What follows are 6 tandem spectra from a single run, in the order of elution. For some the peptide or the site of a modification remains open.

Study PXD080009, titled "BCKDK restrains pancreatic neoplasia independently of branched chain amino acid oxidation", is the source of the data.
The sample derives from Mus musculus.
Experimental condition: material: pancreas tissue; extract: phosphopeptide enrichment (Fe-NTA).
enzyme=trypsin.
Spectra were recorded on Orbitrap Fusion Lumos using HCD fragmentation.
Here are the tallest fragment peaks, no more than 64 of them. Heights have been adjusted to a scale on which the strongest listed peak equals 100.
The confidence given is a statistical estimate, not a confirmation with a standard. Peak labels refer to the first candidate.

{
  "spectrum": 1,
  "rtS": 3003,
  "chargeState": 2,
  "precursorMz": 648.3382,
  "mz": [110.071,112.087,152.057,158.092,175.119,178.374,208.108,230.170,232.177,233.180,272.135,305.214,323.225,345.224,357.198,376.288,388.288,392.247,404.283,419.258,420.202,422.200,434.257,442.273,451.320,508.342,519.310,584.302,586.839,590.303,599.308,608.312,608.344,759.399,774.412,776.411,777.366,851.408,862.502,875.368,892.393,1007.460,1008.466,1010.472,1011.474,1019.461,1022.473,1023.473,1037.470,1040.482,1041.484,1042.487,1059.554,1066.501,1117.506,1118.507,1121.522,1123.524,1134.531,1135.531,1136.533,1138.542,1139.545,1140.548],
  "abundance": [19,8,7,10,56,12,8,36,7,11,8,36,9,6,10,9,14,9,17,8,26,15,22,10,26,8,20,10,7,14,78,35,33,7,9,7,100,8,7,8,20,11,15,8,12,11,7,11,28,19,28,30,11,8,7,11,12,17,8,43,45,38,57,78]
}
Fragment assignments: y1 = 175.119; y3 = 345.224; y7 = 777.366; y8 = 892.393; b1 = 404.283; b2 = 519.310; b7 = 1008.466; y1-17 = 158.092; y8-17 = 875.368; a1 = 376.288; imm. R-17 = 112.087; intact tag = 305.214
Putative IDs:
1. (tmtpro)-VDGNC(cam)TGLR, probability 0.99
Modified residues: a TMTpro tag on the N-terminus and carbamidomethylation on C5; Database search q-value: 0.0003; Precursor neutral mass: 1294.662 Da

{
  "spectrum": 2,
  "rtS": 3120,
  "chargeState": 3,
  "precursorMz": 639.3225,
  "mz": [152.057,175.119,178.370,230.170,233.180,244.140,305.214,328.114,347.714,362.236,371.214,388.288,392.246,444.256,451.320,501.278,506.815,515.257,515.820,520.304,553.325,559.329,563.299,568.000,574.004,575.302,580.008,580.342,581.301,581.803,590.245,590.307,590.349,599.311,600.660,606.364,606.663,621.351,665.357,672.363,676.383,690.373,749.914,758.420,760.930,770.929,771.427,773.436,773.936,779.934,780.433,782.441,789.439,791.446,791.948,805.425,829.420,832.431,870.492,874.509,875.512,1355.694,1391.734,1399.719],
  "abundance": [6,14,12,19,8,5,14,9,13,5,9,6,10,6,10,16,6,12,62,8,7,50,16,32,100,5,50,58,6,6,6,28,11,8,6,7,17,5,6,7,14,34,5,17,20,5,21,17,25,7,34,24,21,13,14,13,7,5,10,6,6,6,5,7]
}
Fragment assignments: y1 = 175.119; b1 = 392.246; b2 = 520.304; b3 = 621.351; y2-98 = 244.140; y4-98 = 444.256; y5-98 = 501.278; y7-98^2 = 515.820; y8-98^2 = 599.311; b4-98 = 690.373; precursor-98^3 = 606.663; intact tag = 305.214
Putative IDs:
1. (tmtpro)-SQTS(ph)PK(tmtpro)GSLS(ph)R, probability 0.90
2. (tmtpro)-SQTS(ph)PK(tmtpro)GS(ph)LSR, probability 0.10
Same sequence; the site is what is uncertain.
Modified residues: a TMTpro tag on the N-terminus, phosphorylation on S4, a TMTpro tag on K6 and phosphorylation on S10; Precursor neutral mass: 1914.946 Da

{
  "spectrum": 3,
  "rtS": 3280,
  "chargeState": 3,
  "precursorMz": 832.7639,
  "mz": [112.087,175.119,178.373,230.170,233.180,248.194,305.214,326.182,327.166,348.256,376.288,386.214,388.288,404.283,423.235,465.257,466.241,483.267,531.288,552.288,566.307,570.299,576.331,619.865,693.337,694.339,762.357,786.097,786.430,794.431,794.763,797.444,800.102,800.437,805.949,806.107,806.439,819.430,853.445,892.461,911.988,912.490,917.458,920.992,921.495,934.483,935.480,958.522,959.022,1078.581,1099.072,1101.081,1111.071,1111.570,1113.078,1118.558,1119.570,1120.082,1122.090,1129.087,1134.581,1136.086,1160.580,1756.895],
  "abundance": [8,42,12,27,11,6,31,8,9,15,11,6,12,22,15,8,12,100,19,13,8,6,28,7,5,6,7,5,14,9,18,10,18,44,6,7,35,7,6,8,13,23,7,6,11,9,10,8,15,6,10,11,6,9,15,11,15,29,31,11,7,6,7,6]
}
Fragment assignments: y1 = 175.119; y3 = 386.214; y4 = 483.267; b1 = 404.283; b3 = 576.331; b6^2 = 619.865; y4-18 = 465.257; y4-17 = 466.241; y5-98 = 552.288; y8-98 = 934.483; y10-98 = 1160.580; y13-98^2 = 911.988; b12-98^2 = 958.522; a1 = 376.288; precursor-98^3 = 800.102; imm. R-17 = 112.087; intact tag = 305.214; precursor-98^3+i = 800.437; y13-98^2+i = 912.490; y8-98+i = 935.480; b12-98^2+i = 959.022
Putative IDs:
1. (tmtpro)-VGDTEK(tmtpro)PEPERS(ph)PPNR, probability 0.95
2. (tmtpro)-VGDT(ph)EK(tmtpro)PEPERSPPNR, probability 0.05
Same sequence; the site is what is uncertain.
Modified residues: a TMTpro tag on the N-terminus, a TMTpro tag on K6 and phosphorylation on S12; Precursor neutral mass: 2495.270 Da

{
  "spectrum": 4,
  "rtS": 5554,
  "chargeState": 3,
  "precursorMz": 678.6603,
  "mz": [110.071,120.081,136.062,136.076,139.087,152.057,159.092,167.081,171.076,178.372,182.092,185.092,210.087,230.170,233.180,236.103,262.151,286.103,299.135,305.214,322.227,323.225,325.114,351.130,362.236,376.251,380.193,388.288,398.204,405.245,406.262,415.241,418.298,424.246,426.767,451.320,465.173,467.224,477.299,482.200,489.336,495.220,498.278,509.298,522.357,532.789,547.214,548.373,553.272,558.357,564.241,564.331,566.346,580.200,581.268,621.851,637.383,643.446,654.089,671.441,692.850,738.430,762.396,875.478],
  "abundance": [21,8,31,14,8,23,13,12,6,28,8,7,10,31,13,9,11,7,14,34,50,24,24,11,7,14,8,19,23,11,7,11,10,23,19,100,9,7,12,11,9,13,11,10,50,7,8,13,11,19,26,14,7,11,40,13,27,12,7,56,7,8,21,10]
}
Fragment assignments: y1 = 451.320; y2 = 522.357; y3 = 637.383; y4 = 738.430; b1 = 376.251; b2 = 489.336; b3-98 = 558.357; b4-98 = 671.441; intact tag = 305.214
Putative IDs:
1. (tmtpro)-ALS(ph)LSS(ph)ADSTDAK(tmtpro), probability 0.45
2. (tmtpro)-ALS(ph)LS(ph)SADSTDAK(tmtpro), probability 0.30
3. (tmtpro)-ALS(ph)LSSADS(ph)TDAK(tmtpro), probability 0.15
Same sequence; the site is what is uncertain.
Precursor neutral mass: 2032.959 Da

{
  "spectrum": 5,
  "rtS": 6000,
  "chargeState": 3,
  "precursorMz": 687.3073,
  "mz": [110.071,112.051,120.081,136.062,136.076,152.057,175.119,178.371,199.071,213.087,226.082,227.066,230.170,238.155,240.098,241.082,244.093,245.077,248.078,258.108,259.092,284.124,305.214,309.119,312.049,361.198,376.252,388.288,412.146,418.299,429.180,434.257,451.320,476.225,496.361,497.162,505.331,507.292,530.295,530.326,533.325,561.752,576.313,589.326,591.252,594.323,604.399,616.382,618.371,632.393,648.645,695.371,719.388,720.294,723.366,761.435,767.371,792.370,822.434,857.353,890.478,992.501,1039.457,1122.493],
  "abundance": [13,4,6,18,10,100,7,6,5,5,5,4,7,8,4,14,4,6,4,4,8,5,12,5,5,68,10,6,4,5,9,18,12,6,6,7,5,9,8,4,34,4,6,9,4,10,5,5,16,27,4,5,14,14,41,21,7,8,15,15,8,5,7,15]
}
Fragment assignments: y1 = 175.119; y2 = 361.198; y3 = 476.225; y4 = 591.252; y5 = 720.294; y6 = 857.353; y6^2 = 429.180; b1 = 376.252; b2 = 507.292; b3 = 594.323; b4 = 723.366; b5 = 822.434; y8-98 = 1039.457; b3-18 = 576.313; b7-98 = 992.501; a4 = 695.371; internal EVTS(ph) = 497.162; imm. H = 110.071; intact tag = 305.214
Putative IDs:
1. (tmtpro)-AMSEVTS(ph)LHEDDWR, probability 0.95
2. (tmtpro)-AMSEVT(ph)SLHEDDWR, probability 0.05
Same sequence; the site is what is uncertain.
Modified residues: a TMTpro tag on the N-terminus and phosphorylation on S7; Precursor neutral mass: 2058.900 Da

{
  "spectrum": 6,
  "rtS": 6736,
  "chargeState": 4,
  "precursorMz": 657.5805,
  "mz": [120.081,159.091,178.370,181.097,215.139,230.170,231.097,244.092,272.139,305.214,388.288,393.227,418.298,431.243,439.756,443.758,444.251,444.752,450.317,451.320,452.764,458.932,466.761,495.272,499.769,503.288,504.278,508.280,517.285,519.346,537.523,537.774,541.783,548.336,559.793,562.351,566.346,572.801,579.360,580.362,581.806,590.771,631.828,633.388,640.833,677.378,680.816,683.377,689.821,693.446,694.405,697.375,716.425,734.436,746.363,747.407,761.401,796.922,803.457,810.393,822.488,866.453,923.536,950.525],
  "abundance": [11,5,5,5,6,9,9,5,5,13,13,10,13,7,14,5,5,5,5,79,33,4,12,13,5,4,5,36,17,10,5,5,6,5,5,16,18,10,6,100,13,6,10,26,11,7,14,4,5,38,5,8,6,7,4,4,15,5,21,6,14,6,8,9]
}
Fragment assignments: y1 = 451.320; y2 = 566.346; y3 = 694.405; y5 = 866.453; b6^2 = 590.771; b8^2 = 689.821; b9^2 = 746.363; b10^2 = 810.393; y2-18 = 548.336; y3-17 = 677.378; y8-18^2 = 559.793; b6-98^2 = 541.783; b8-98^2 = 640.833; b8-18^2 = 680.816; b9-98^2 = 697.375; b10-98^2 = 761.401; b11-98^2 = 796.922; internal AGD = 244.092; imm. F = 120.081; intact tag = 305.214
Putative IDs:
1. (tmtpro)-FS(ph)REEFPTLQAAGDQDK(tmtpro), probability 0.98
Modified residues: a TMTpro tag on the N-terminus, phosphorylation on S2 and a TMTpro tag on K17; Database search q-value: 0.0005; Precursor neutral mass: 2626.293 Da